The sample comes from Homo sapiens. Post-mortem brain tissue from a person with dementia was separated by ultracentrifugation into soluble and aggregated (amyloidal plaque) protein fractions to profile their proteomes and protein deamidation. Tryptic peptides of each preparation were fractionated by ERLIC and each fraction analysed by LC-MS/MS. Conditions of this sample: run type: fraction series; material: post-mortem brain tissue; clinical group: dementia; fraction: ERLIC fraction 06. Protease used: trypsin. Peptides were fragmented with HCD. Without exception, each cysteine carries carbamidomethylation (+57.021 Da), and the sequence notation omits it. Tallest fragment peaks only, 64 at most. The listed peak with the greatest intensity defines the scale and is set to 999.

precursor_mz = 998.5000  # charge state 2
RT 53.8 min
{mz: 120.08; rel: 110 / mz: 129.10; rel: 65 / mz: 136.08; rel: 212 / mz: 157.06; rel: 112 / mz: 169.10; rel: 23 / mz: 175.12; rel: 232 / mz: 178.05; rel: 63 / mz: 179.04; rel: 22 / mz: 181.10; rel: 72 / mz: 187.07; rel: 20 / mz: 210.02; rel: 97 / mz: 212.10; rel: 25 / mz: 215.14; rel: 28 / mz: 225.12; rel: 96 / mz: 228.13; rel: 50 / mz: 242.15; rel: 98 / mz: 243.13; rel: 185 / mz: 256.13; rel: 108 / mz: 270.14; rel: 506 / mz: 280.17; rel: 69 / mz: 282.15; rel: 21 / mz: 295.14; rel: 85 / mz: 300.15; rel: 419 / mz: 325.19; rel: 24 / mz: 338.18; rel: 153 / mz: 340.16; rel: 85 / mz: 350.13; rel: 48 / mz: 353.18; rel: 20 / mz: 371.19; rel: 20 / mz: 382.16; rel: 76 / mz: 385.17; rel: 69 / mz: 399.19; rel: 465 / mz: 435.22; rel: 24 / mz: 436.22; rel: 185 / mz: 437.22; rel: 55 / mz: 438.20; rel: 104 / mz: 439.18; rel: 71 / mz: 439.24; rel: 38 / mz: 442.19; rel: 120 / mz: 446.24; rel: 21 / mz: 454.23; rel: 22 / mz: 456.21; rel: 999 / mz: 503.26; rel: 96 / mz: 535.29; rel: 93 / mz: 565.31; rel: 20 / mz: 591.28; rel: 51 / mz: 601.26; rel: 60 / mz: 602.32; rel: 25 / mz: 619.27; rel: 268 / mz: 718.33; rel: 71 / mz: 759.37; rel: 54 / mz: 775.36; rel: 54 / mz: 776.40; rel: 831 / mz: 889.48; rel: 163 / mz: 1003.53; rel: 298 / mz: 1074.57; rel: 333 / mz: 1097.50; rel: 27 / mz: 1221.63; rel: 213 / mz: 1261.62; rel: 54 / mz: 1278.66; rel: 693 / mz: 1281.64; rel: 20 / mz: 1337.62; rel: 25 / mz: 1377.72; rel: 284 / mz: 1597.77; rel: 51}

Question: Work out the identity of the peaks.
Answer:
F immonium 120.08
Y immonium 136.08
b1 157.06
y1 175.12
internal EG 187.07
internal PN 212.10
internal LE-CO 215.14
internal LE-H2O 225.12
internal NL 228.13
a2 242.15
internal LE 243.13
b2 270.14
internal LEG-H2O 282.15
internal LEG 300.15
internal NLP 325.19
y2 338.18
internal PNQ 340.16
internal EGY 350.13
a3 371.19
b3-NH3 382.16
b3 399.19
b4-H2O 438.20
b4-NH3 439.18
internal FANL 446.24
b4 456.21
y4 565.31
a5 591.28
b5-H2O 601.26
b5 619.27
y6-NH3 759.37
b7 775.36
y6 776.40
y7 889.48
y8 1003.53
y9 1074.57
y10 1221.63
y11-NH3 1261.62
y11 1278.66
y12 1377.72

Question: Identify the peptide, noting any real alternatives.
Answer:
#1 (+42.01)-NLEGYVGFANLPNQVYR - 0.99

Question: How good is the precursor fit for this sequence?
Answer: Calc. m/z 998.4998, error +0.2 ppm.